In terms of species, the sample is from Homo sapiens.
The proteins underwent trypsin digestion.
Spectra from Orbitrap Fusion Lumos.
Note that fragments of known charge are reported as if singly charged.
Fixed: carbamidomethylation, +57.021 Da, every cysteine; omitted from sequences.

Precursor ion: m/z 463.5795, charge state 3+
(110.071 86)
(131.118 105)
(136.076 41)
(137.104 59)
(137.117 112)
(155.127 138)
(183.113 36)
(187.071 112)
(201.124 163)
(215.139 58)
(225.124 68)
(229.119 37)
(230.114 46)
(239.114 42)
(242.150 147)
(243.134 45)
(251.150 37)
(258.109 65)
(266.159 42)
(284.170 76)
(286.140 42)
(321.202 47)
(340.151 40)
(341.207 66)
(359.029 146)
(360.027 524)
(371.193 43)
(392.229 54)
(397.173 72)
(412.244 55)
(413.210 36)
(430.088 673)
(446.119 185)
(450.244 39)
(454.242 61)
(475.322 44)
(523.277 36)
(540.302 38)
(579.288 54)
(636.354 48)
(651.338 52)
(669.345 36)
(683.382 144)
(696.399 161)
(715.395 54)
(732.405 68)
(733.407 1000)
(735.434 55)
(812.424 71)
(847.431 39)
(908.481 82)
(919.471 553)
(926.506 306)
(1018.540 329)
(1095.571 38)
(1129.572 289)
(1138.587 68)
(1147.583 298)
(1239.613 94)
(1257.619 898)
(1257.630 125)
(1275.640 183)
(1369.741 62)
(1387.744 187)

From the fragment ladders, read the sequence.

Precursor m/z 463.5795, charge 3+, neutral mass 1387.717 Da.

y series, C-terminal end first, starting from the mass of water plus a proton (19.018):
y1 155.127: +136.109 = K(+8.01)
y2 284.170: +129.043 = E
y3 413.210: +129.040 = E
y? 636.354: +223.144 = a gap, not read here
y? 733.407: +97.053 = P
y? 919.471: +186.064 = maybe W, or A + D, or E + G; order not shown
y? 1018.540: +99.069 = V
y? 1147.583: +129.043 = E
y? 1275.640: +128.057 = Q
MH+ minus the last y ion: 113.08 = L/I

Here is the b series, read from the N-terminus and starting from a proton (1.007):
b2 242.150: +241.143 = maybe L/I + Q; order not shown
b3 371.193: +129.043 = E

Combined: LQEV[186.064]P[223.144]EEK(+8.01). These steps give only the mass of each gap. Any L could be I.

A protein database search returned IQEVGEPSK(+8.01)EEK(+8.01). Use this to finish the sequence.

GE accounts for the 186.064 gap (calc. 186.064).
SK(+8.01) accounts for the 223.144 gap (calc. 223.141).
Peptide mass: 1387.717 Da (calculated).

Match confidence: secure, 99%
Ions assigned: y1 155.13 | y2 284.17 | y3 413.21 | y5 636.35 | y6 733.41 | y8 919.47 | y9 1018.54 | y10 1147.58 | y11 1275.64 | b2 242.15 | b3 371.19 | y1-H2O 137.12 | y2-H2O 266.16 | y6-H2O 715.40 | y10-H2O 1129.57 | y11-H2O 1257.63 | b2-NH3 225.12 | int EVG 286.14 | int PSK(+8.01) 321.20 | int EPSK(+8.01) 450.24 | int PSK(+8.01)EE 579.29